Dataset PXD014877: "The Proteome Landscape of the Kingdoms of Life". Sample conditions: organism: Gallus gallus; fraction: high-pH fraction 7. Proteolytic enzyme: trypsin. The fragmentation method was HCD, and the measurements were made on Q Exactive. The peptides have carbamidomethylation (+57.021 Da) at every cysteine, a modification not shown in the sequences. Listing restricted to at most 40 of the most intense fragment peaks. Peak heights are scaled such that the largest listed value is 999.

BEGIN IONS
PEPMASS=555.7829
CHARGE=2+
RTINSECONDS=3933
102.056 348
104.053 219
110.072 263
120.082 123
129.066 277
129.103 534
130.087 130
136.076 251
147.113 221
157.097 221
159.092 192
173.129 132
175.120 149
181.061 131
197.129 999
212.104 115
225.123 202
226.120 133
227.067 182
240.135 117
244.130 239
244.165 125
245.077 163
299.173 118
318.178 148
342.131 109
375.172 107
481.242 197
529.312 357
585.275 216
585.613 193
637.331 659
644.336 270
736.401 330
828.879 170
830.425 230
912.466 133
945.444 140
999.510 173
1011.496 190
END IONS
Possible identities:
1. VGSMVGVYNGK [secure, 99%]
Elemental formula: C48H79N13O15S
Mass error: -2.4 ppm
Intensity explained: 39%
Bond coverage: 8 of 10
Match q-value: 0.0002
Peptide ends: one end was not made by the enzyme
Residues whose order the peaks leave open: G6-V7, N9-G10
Peak assignments: 147.113 y1 | 318.178 y3 | 481.242 y4 | 637.331 y6 | 736.401 y7 | 1011.496 y10 | 157.097 b2 | 244.130 b3 | 375.172 b4 | 130.087 y1-NH3 | 226.120 b3-H2O | 129.103 a2 | 104.053 M immonium | 136.076 Y immonium